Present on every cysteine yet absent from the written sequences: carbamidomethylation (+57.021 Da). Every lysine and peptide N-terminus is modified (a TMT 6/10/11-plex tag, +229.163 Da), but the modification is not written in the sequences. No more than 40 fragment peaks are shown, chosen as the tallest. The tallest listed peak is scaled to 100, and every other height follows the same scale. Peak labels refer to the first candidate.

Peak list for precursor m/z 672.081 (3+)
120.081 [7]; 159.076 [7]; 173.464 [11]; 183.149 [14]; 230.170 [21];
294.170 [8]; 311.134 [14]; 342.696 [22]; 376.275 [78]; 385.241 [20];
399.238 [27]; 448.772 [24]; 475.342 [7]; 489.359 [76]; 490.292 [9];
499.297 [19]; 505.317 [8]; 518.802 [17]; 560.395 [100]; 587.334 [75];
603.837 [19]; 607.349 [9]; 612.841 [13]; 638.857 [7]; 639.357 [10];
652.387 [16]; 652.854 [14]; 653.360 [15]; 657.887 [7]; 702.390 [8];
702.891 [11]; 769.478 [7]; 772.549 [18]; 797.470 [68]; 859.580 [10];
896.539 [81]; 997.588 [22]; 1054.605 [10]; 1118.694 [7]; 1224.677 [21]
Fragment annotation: 376.28 -> y1; 489.36 -> y2; 560.40 -> y3; 772.55 -> y5; 859.58 -> y6; 1118.69 -> y9; 587.33 -> b3; 797.47 -> b5; 896.54 -> b6; 997.59 -> b7; 1054.61 -> b8; 769.48 -> y13-18^2; 1224.68 -> b10-18; 159.08 -> TG internal; 230.17 -> intact tag
ID: TQQPIVTGTSVIAIK, high
Theoretical neutral mass: 2013.2240 Da | Share of listed intensity explained: 64% | Cleavages seen: 10 of 14 | Protein: Proteasome subunit beta (CTHT_0003730, G0RZP8) | Position in protein: 33-47 | Species: Chaetomium thermophilum | Observed mass: 2013.221 Da | Specificity: one end was not made by the enzyme | Stretches of unproven order: T1-Q3, P4-I5, V11-I12

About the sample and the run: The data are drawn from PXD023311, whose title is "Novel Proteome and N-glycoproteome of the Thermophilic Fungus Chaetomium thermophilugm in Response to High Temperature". Source species: Thermochaetoides thermophila. Sample details: strain: CGMCC 3.17990; material: mycelium; medium: CCM medium; time: 3 days growth; temperature: 30, 50 and 55 °C mixed in one TMT set; fraction: 5. Proteolytic enzyme: trypsin. Acquisition details: instrument Q Exactive Plus, fragmentation HCD.